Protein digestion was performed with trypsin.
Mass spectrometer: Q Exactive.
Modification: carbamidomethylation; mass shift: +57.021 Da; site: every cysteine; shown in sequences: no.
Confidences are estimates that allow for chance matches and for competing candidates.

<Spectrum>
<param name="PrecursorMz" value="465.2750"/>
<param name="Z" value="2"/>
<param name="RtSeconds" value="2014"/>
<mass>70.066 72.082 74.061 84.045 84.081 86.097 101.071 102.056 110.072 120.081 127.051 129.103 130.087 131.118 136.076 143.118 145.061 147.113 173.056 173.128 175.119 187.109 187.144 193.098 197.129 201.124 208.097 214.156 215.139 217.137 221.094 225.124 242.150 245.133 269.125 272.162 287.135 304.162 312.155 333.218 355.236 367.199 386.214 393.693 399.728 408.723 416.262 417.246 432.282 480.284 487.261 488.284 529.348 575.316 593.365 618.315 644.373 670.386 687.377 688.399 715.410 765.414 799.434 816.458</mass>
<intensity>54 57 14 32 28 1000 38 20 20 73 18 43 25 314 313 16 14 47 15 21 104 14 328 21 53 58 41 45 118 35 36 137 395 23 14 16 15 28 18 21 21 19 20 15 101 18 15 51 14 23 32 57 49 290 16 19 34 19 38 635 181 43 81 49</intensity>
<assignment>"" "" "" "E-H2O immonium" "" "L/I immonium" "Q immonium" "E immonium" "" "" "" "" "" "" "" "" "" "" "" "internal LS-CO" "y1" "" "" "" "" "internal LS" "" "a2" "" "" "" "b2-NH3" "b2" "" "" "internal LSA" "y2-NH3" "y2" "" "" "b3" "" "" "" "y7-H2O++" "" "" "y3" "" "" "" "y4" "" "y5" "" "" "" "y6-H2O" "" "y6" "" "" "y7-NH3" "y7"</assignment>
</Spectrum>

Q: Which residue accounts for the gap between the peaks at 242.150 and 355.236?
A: A residue mass of 113.084, that of leucine or isoleucine (L/I), matches the observed gap of 113.086.

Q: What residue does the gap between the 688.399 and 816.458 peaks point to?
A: Measured gap 128.059 versus residue mass 128.059: a match to glutamine (Q).

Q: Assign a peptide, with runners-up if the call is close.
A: LQLSALER (firm)
Probable co-eluting peptide: TIADIIQR (2+, m/z 465.27): 215.139 = b2 | 416.262 = y3 | 529.348 = y4 | 644.373 = y5 | 715.410 = y6